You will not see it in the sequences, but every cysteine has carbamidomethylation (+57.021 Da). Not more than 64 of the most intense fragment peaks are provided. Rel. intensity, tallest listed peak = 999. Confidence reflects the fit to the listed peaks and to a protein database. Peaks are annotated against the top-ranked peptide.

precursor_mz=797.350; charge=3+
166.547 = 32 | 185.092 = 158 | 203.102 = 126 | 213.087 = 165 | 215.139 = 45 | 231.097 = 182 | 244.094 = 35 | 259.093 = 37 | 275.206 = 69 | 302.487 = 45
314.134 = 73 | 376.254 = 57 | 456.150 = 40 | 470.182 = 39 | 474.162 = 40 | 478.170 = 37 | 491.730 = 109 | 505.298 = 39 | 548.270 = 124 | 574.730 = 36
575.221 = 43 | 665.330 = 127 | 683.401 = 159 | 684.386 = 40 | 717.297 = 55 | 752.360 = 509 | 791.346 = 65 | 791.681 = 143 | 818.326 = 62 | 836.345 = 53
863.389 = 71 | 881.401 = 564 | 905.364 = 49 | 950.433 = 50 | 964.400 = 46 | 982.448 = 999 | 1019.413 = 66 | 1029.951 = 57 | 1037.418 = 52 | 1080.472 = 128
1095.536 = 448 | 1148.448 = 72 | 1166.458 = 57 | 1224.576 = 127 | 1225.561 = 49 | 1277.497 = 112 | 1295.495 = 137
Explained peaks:
y2 +KK: 275.21
y3 +T: 376.25
y4 +E: 505.30
y5 +C: 665.33
y6 +S: 752.36
y7 +E: 881.40
y8 +T: 982.45
y8^2: 491.73
y9 +L: 1095.54
y9^2: 548.27
y10 +E: 1224.58
y17^2: 1029.95
y18^2 +T: 1080.47
b2 +ET: 231.10
b7: 836.35
b9 +SN: 1037.42
b10 +E: 1166.46
b11 +E: 1295.50
y7-H2O: 863.39
b2-H2O: 213.09
b3-H2O: 314.13
b4-H2O: 474.16
b7-H2O: 818.33
b8-H2O: 905.36
b9-H2O: 1019.41
b10-H2O: 1148.45
b10-H2O^2: 574.73
b10-NH3^2: 575.22
b11-H2O: 1277.50
a2: 203.10
precursor-H2O^3: 791.35
precursor-NH3^3: 791.68
internal-LT: 215.14
internal-NE: 244.09
internal-EE: 259.09
Hits:
* ETTCSKESNEELTESCETKK - secure, 99%
Molecular formula: C93H156N26O43S2
Calculated mass: 2389.0261 Da
Explained intensity: 87%
Bonds covered: 13 of 19
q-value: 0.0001
Source protein: Kininogen-1 (KNG1, P01042)
Residues: 325-344
Stretches of unproven order: E1-T2, C4-E7, S8-N9

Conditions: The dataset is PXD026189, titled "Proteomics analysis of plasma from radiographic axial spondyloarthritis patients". The sample was taken from Homo sapiens. Sample details: material: depleted plasma; treatment: adalimumab; clinical group: axial spondyloarthritis, non-responder. Enzyme: trypsin. Instrument: Q Exactive HF.